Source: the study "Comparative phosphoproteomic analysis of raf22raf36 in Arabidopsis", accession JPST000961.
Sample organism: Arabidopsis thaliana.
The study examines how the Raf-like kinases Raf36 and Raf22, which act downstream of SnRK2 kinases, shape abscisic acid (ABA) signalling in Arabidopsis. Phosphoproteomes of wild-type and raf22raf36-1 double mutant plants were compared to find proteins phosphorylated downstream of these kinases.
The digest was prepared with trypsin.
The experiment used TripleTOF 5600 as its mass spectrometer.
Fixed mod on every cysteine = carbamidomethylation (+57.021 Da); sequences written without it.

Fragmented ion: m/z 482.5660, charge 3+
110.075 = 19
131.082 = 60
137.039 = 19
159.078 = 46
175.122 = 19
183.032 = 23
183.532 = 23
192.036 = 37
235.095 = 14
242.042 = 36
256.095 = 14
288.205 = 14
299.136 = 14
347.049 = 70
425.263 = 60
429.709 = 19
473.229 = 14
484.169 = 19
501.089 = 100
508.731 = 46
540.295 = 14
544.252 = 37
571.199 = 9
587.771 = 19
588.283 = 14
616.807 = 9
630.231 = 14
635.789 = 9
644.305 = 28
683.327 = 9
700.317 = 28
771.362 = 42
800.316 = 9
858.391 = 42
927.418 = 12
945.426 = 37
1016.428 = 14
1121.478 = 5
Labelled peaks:
mz,ion
175.12,y1
288.21,y2
425.26,y3
540.30,y4
700.32,y5
771.36,y6
858.39,y7
945.43,y8
508.73,y9^2
544.25,y10^2
587.77,y11^2
644.31,y12^2
159.08,b2
927.42,y8-H2O
635.79,y12-NH3^2
131.08,a2
Putative peptide: SALSAASSACDHIR, confident
Formula: C57H96N20O22S; Calculated monoisotopic mass: 1444.6729 Da; Intensity explained: 50%; Precursor neutral mass: 1444.676 Da; Cleavage: one end was not made by the enzyme; Order not shown by the fragments: S1-A2